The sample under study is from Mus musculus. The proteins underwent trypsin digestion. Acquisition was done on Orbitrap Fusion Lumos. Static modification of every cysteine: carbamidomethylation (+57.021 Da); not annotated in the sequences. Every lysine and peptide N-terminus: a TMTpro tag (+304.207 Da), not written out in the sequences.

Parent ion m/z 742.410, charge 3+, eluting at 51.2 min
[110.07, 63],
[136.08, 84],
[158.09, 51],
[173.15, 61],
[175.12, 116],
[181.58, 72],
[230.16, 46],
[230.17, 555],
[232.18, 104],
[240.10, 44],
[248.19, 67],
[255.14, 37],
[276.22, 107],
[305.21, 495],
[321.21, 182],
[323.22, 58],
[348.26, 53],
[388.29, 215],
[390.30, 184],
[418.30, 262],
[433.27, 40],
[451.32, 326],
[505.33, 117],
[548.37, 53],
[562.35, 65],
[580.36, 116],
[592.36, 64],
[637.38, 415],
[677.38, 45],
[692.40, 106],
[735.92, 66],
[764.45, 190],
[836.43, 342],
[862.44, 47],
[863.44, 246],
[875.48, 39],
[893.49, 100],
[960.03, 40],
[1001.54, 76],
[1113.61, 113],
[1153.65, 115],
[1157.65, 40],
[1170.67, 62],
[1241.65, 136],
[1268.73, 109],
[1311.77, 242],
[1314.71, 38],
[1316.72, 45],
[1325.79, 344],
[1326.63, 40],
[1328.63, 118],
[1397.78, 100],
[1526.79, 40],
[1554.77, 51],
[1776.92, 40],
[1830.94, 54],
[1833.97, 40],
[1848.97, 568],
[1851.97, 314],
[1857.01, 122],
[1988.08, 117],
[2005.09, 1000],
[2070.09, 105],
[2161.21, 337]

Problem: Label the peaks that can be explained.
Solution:
| m/z | ion |
|---|---|
| 451.32 | y1+ +K |
| 580.36 | y2+ +E |
| 418.30 | b1+ +L |
| 505.33 | b2+ +S |
| 592.36 | b3+ +S |
| 836.43 | b5+ +ED |
| 1268.73 | b6+ +K |
| 1397.78 | b7+ +E |
| 562.35 | y2-H2O+ |
| 764.45 | y4-CH4SO+ |
| 893.49 | y5-CH4SO+ |
| 1325.79 | y6-CH4SO+ |
| 390.30 | a1+ |
| 305.21 | cleaved tag |

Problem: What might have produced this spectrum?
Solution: LSSEDKETM[Oxidation]EK
Chance of being right: 99%

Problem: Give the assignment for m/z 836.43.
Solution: Assignment for m/z 836.43: b5+, i.e. the first 5 residues (LSSED), charge 1+.

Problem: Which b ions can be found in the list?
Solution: b1, b2, b3, b5, b6 and b7.

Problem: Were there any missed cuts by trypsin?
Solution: Missed cleavages: 1; C-terminal to K6.